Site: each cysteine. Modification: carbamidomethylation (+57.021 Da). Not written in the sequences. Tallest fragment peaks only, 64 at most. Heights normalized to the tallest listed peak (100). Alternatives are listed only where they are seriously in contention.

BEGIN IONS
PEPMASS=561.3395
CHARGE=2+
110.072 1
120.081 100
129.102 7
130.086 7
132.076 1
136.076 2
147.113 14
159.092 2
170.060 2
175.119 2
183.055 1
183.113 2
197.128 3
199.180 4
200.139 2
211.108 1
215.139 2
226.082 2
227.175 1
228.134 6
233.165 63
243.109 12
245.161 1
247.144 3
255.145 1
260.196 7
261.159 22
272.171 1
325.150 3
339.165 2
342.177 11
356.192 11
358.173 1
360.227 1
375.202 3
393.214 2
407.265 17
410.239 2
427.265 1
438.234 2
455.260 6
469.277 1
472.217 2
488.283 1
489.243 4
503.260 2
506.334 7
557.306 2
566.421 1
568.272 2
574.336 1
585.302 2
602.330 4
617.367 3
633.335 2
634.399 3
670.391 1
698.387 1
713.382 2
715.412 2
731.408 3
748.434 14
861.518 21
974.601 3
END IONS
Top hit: FLLNQVFLK 99%
Theoretical neutral mass: 1120.6645 Da; Error: -0.0 ppm; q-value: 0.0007; Protein match: Uncharacterized protein LOC118274608 (LOC118274608, A0A9R0EPW5); Organism: Spodoptera frugiperda; Observed mass: 1120.664 Da; Residues whose order the peaks leave open: none
Annotation:
immonium F	120.08
y1-18	129.10
y1-17	130.09
y1	147.11
int(LL-28)	199.18
int(LN-28)	200.14
int(LL)	227.18
int(LN)	228.13
a2	233.17
int(NQ)	243.11
int(VF)	247.14
y2	260.20
b2	261.16
int(NQV)	342.18
int(LNQ)	356.19
int(VFL)	360.23
int(QVF)	375.20
y3	407.27
int(LNQV)	455.26
int(LLNQ)	469.28
b4	488.28
int(NQVF)	489.24
y4	506.33
y5-17	617.37
b6-17	698.39
b6	715.41
y6-17	731.41
y6	748.43
y7	861.52
y8	974.60

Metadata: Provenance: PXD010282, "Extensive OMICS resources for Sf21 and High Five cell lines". The study covers Spodoptera frugiperda and Trichoplusia ni. Sample conditions: strain: Sf21; material: cells; extract: tryptic peptides, high pH reversed-phase prefractionated; method: MaxQuant Andromeda peak list, HCD FTMS. Cleaved with trypsin. These are deconvoluted peaks, so an ion of higher charge, the precursor included, can appear at its 1+ m/z.